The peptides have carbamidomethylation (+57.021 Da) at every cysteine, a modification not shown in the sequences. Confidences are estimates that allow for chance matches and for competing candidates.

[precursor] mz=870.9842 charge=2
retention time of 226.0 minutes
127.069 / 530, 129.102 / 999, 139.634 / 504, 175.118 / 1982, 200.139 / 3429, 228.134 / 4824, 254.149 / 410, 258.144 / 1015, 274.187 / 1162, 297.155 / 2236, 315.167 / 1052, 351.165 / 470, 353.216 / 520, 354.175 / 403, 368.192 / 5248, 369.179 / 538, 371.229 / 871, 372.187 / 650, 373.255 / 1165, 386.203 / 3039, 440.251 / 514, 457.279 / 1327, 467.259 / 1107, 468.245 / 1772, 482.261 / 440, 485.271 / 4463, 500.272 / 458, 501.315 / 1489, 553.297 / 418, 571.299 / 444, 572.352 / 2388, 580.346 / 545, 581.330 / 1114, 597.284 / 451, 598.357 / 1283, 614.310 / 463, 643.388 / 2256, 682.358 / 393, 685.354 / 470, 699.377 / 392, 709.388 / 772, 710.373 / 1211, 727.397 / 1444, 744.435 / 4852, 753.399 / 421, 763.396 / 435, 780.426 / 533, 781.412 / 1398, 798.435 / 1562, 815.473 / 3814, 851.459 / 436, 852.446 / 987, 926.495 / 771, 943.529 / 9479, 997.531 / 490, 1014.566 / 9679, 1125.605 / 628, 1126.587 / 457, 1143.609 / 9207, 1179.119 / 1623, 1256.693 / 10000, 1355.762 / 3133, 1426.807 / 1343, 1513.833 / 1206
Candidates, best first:
  NLSAVLEAAGATAAQVVR: 0.99
Chemical formula: C74H129N23O25
Precursor mass error: +0.5 ppm
Matched intensity: 91%
Bond coverage: 15 of 17
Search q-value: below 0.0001
Precursor neutral mass: 1739.954 Da
Fragment assignments:
| m/z | ion |
|---|---|
| 1256.693 | y13+ |
| 1014.566 | y11+ |
| 943.529 | y10+ |
| 1143.609 | y12+ |
| 368.192 | b4-H2O+ |
| 744.435 | y7+ |
| 228.134 | b2+ |
| 485.271 | b5+ |
| 815.473 | y8+ |
| 200.139 | a2+ |
| 1355.762 | y14+ |
| 386.203 | b4+ |
| 572.352 | y5+ |
| 643.388 | y6+ |
| 297.155 | b3-H2O+ |
| 175.118 | y1+ |
| 468.245 | b5-NH3+ |
| 798.435 | b8+ |
| 501.315 | y4+ |
| 727.397 | b7+ |
| 781.412 | b8-NH3+ |
| 1426.807 | y15+ |
| 457.279 | a5+ |
| 598.357 | b6+ |
| 710.373 | b7-NH3+ |
| 1513.833 | y16+ |
| 373.255 | y3+ |
| 274.187 | y2+ |
| 581.330 | b6-NH3+ |
| 467.259 | b5-H2O+ |
| 315.167 | b3+ |
| 258.144 | internal-SAV |
| 852.446 | b9-NH3+ |
| 371.229 | internal-LSAV |
| 709.388 | b7-H2O+ |
| 926.495 | b10+ |
| 372.187 | internal-TAAQ |
| 1125.605 | y12-H2O+ |
| 580.346 | b6-H2O+ |
| 369.179 | b4-NH3+ |
| 780.426 | b8-H2O+ |
| 997.531 | b11+ |
| 1126.587 | y12-NH3+ |
| 851.459 | b9-H2O+ |

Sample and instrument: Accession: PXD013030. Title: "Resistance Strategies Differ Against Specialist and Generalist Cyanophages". The sample was digested using trypsin. The fragmentation method was HCD, and the measurements were made on Q Exactive.